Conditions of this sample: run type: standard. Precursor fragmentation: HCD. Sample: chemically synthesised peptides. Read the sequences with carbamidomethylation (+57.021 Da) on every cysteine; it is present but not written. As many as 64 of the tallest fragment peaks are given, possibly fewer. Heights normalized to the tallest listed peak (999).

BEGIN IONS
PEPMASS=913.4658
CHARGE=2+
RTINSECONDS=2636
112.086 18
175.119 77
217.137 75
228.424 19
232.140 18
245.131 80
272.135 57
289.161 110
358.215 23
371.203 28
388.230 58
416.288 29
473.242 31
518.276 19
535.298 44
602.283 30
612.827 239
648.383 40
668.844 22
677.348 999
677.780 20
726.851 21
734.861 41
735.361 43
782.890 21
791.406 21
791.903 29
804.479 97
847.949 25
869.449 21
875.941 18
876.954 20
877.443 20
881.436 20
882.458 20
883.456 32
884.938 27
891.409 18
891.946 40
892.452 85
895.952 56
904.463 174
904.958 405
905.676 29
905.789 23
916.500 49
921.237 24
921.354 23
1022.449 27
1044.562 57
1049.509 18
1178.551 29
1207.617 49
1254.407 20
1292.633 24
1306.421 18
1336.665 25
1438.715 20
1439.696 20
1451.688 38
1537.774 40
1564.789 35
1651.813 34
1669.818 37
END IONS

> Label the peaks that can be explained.
175.119 [y1 +R], 232.140 [y2 +G], 289.161 [y3 +G], 388.230 [y4 +V], 535.298 [y5 +F], 648.383 [y6 +L], 804.479 [y7 +R], 612.827 [y10++ +YQE], 677.348 [y11++ +E], 734.861 [y12++ +D], 791.406 [y13++ +L], 847.949 [y14++ +L], 245.131 [b2 +ML], 358.215 [b3 +L], 473.242 [b4 +D], 602.283 [b5 +E], 1022.449 [b8 +YQE], 1178.551 [b9 +R], 1537.774 [b12 +LFV], 1651.813 [b14 +GG], 272.135 [y3-NH3], 371.203 [y4-NH3], 518.276 [y5-NH3], 916.500 [y8-NH3], 1044.562 [y9-NH3], 1207.617 [y10-NH3], 1336.665 [y11-NH3], 1451.688 [y12-NH3], 782.890 [y13-NH3++], 217.137 [a2], 904.463 [precursor-H2O++], 904.958 [precursor-NH3++], 112.086 [imm(R-NH3)], 735.361 [y12++ isotope], 791.903 [y13++ isotope]

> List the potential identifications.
{"MLLDEYQERLFVGGR": 0.99}

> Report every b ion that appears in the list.
b2, b3, b4, b5, b8, b9, b12 and b14.

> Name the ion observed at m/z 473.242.
That peak, m/z 473.242, is b4: the first 4 residues (MLLD), charge 1+.

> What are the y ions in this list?
y1, y2, y3, y4, y5, y6, y7, y10, y11, y12, y13 and y14.